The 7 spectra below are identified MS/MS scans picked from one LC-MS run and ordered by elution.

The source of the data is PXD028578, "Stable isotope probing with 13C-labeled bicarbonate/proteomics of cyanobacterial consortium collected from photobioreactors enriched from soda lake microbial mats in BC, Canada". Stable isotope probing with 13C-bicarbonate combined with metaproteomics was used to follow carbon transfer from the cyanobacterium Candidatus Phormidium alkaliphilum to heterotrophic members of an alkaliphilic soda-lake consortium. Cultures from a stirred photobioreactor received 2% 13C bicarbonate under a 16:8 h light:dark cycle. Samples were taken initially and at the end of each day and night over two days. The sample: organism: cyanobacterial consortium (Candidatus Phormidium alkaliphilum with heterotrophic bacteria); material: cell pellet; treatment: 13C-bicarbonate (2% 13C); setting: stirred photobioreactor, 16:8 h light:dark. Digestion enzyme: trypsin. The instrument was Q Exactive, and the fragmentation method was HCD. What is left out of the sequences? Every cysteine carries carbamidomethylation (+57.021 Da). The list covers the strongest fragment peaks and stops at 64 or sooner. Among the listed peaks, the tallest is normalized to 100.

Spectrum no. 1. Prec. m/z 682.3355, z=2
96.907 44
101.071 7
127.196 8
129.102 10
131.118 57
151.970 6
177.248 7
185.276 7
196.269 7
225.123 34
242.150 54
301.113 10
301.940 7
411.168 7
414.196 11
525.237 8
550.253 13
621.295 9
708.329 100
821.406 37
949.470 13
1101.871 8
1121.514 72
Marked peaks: y5+ (550.253) | y6+ +A (621.295) | y7+ +S (708.329) | y8+ +L (821.406) | y9+ +Q (949.470) | y11+ +GD (1121.514) | b2+ +LQ (242.150) | b4+ +GD (414.196) | b2-NH3+ (225.123) | b5-NH3+ (525.237) | internal QGD (301.113) | Imm-Q (101.071)
Rank 1: LQGDQLSASSSNR at M+1
Confidence: 99%
Observed mass: 1362.656 Da (M+1 peak)

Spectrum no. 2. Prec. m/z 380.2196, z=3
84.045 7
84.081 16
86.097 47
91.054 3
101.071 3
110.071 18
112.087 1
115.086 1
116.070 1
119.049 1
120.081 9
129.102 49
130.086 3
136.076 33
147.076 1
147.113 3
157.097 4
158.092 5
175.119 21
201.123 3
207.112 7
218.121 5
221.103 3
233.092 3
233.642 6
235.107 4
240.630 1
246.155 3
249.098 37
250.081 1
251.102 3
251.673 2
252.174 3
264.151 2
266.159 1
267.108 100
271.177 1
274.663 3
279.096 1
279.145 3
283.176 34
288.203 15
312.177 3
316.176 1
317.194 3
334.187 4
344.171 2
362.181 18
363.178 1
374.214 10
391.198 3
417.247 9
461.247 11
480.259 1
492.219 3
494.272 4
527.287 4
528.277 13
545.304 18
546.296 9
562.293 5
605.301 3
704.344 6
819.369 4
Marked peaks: y1+ +R (175.119) | y2+ +I (288.203) | y3+ +E (417.247) | y4+ +Q (545.304) | b2+ +HK (266.159) | b4+ +DL (494.272) | y1-NH3+ (158.092) | y2-NH3+ (271.177) | y4-NH3+ (528.277) | y4-H2O++ (264.151) | b3-H2O+ (363.178) | Imm-E-H2O (84.045) | Imm-K-NH3 (84.081) | Imm-L/I (86.097) | Imm-Q (101.071) | Imm-H (110.071) | Imm-R-NH3 (112.087)
Rank 1: HKDLVQEIR at M+1
Confidence: 99%
Observed mass: 1137.637 Da (M+1 peak)

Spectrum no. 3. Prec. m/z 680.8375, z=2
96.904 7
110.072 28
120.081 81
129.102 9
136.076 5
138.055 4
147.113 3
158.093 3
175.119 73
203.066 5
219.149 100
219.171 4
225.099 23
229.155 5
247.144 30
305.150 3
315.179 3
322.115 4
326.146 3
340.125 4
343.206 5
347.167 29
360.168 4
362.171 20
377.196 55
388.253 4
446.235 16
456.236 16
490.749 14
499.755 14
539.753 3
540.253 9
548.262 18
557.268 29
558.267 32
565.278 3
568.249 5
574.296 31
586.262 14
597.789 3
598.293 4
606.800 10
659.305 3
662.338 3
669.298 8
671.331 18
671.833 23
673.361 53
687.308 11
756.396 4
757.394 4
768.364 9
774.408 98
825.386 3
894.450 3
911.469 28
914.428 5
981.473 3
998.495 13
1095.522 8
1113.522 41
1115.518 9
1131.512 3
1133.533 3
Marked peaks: y1+ +R (175.119) | y3+ +GD (347.167) | y4+ +V (446.235) | y5+ +Q (574.296) | y6+ +V (673.361) | y7+ +T (774.408) | y8+ +H (911.469) | y8++ (456.236) | y9+ +S (998.495) | y9++ (499.755) | y10+ +D (1113.522) | y10++ (557.268) | y11++ +V (606.800) | b2+ +FV (247.144) | b3+ +D (362.171) | b5+ +SH (586.262) | b6+ +T (687.308) | b8+ +VQ (914.428) | y1-NH3+ (158.093) | y7-H2O+ (756.396) | y8-NH3+ (894.450) | y9-NH3+ (981.473) | y9-H2O++ (490.749) | y10-H2O+ (1095.522) | y10-H2O++ (548.262) | y11-H2O++ (597.789) | y11-NH3++ (598.293) | b5-H2O+ (568.249) | b6-H2O+ (669.298) | b7-H2O+ (768.364) | a2+ (219.149) | a5+ (558.267) | parent-H2O++ (671.331) | internal DS (203.066) | internal SH (225.099) | internal DSH-H2O (322.115) | internal SHT (326.146) | internal DSH (340.125) | Imm-H (110.072) | Imm-F (120.081) | parent-H2O++ 13C (671.833) | y7-H2O+ 13C (757.394)
Rank 1: FVDSHTVQVGDR at M+1
Confidence: 99%
Observed mass: 1359.660 Da (M+1 peak)

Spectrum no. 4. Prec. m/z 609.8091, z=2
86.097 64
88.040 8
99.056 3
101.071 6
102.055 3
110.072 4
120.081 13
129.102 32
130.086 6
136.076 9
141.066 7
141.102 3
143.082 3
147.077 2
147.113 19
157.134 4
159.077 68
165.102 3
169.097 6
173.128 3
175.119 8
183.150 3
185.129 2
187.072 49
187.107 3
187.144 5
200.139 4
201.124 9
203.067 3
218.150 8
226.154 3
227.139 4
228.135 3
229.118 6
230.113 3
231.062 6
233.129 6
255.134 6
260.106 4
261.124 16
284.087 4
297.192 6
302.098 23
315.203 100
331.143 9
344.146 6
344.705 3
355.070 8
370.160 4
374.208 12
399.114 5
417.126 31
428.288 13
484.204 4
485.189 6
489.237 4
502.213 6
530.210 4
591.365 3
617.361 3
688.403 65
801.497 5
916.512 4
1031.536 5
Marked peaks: y1+ +K (147.113) | y2+ +A (218.150) | y3+ +P (315.203) | y4+ +L (428.288) | y6+ +PY (688.403) | y6++ (344.705) | y8+ +DL (916.512) | y9+ +D (1031.536) | b2+ +DA (187.072) | b3+ +D (302.098) | b4+ +D (417.126) | b5+ +L (530.210) | y1-H2O+ (129.102) | y1-NH3+ (130.086) | y2-H2O+ (200.139) | y2-NH3+ (201.124) | y3-H2O+ (297.192) | b3-H2O+ (284.087) | b4-H2O+ (399.114) | a1+ (88.040) | a2+ (159.077) | a5+ (502.213) | internal PA-CO (141.102) | internal PA (169.097) | internal DD-CO (203.067) | internal DL (229.118) | internal DD (231.062) | internal PY-CO (233.129) | internal PY (261.124) | internal DDL (344.146) | internal LPY (374.208) | internal DLPY (489.237) | Imm-L/I (86.097) | Imm-Y (136.076)
Rank 1: DADDLPYLPAK at M+1
Confidence: 99%
Observed mass: 1217.604 Da (M+1 peak)

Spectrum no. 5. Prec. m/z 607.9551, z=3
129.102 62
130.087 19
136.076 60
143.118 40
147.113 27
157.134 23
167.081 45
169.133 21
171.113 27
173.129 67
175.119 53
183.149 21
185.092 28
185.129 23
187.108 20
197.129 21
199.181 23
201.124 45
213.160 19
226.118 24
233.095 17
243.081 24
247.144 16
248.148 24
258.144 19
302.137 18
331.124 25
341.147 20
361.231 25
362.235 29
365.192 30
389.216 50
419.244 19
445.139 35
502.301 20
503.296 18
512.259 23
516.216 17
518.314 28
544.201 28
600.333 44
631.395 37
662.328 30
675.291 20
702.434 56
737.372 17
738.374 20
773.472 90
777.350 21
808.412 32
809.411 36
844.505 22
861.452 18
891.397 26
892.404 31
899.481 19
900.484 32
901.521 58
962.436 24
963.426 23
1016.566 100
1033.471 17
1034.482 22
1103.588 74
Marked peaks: y1+ +K (147.113) | y3+ +NQ (389.216) | y4+ +L (502.301) | y5+ +C (662.328) | y6+ +D (777.350) | y7+ +N (891.397) | y8+ +A (962.436) | y9+ +A (1033.471) | y13++ (737.372) | y1-H2O+ (129.102) | y1-NH3+ (130.087) | y2-NH3+ (258.144) | b2-H2O+ (243.081) | b4-H2O+ (445.139) | b5-H2O+ (544.201) | a2+ (233.095) | y7+ 13C (892.404) | y9+ 13C (1034.482)
Rank 1: EMSDVLLAANDCLNQK at M+1
Confidence: 99%
Observed mass: 1820.843 Da (M+1 peak)

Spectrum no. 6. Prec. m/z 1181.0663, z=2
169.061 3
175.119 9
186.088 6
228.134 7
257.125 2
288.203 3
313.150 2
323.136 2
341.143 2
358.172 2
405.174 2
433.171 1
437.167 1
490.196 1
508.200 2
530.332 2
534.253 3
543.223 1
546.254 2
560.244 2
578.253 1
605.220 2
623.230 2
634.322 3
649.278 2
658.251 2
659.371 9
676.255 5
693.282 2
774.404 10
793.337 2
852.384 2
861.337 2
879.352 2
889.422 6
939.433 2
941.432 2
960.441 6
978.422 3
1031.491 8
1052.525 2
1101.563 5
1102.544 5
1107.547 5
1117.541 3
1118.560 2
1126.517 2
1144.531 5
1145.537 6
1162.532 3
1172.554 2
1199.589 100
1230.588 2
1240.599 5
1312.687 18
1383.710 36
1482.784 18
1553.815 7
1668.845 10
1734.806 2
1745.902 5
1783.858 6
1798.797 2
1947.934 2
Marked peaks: y1+ +R (175.119) | y2+ +I (288.203) | y4+ +EI (530.332) | y5+ +E (659.371) | y6+ +D (774.404) | y7+ +D (889.422) | y9+ +AA (1031.491) | y10+ +A (1102.544) | y11+ +P (1199.589) | y12+ +L (1312.687) | y13+ +A (1383.710) | y14+ +V (1482.784) | y15+ +A (1553.815) | y16+ +N[Deamidated] (1668.845) | y17+ +D (1783.858) | b2+ +GQ (186.088) | b3+ +A (257.125) | b4+ +T (358.172) | b6+ +GY (578.253) | b7+ +D (693.282) | b9+ +N[Deamidated]A (879.352) | b10+ +V (978.422) | b12+ +AL (1162.532) | b2-NH3+ (169.061) | b4-NH3+ (341.143) | b6-H2O+ (560.244) | b7-NH3+ (676.255) | b9-H2O+ (861.337) | b12-H2O+ (1144.531) | parent-NH3++ (1172.554) | internal TGYD (437.167) | b12-H2O+ 13C (1145.537)
Rank 1: GQATGYDN[Deamidated]AVALPAAADDEEIIR
Confidence: 99%
Observed mass: 2360.118 Da

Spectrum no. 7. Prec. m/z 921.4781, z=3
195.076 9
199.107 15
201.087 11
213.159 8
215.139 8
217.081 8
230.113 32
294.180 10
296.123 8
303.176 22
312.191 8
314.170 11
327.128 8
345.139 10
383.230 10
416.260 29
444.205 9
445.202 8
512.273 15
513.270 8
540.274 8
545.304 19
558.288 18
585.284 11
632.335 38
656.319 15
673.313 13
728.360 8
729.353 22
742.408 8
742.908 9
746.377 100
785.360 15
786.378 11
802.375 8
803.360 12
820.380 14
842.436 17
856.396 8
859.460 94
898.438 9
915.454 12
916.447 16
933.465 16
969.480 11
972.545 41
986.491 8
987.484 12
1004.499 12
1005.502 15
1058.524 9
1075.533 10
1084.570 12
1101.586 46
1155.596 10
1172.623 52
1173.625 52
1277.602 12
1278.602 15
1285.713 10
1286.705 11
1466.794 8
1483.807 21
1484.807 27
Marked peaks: y2+ +QR (303.176) | y3+ +L (416.260) | y4+ +E (545.304) | y5+ +S (632.335) | y6+ +N (746.377) | y7+ +L (859.460) | y8+ +I (972.545) | y9+ +E (1101.586) | y10+ +A (1172.623) | y11+ +L (1285.713) | y13+ +PT (1483.807) | y13++ (742.408) | b2+ +TQ (230.113) | b4+ +TN (445.202) | b5+ +L (558.288) | b6+ +D (673.313) | b7+ +F (820.380) | b8+ +L (933.465) | b9+ +A (1004.499) | b10+ +A (1075.533) | b12+ +SD (1277.602) | y6-H2O+ (728.360) | y6-NH3+ (729.353) | y7-NH3+ (842.436) | y9-NH3+ (1084.570) | y10-NH3+ (1155.596) | b5-H2O+ (540.274) | b7-H2O+ (802.375) | b7-NH3+ (803.360) | b8-H2O+ (915.454) | b9-H2O+ (986.491) | b9-NH3+ (987.484) | internal PT (199.107) | internal AE (201.087) | internal TL (215.139) | internal SE (217.081) | internal PTL-H2O (294.180) | internal PTL (312.191) | internal LAE (314.170) | internal AASD (345.139) | internal PTLA (383.230) | internal TNLD (444.205) | internal PTLAE (512.273) | y13++ 13C (742.908) | b9+ 13C (1005.502) | y10+ 13C (1173.625) | b12+ 13C (1278.602) | y11+ 13C (1286.705) | y13+ 13C (1484.807)
Rank 1: TQTNLDFLAASDPTLAEILNSELQR at M+2
Confidence: 99%
Observed mass: 2761.412 Da (M+2 peak)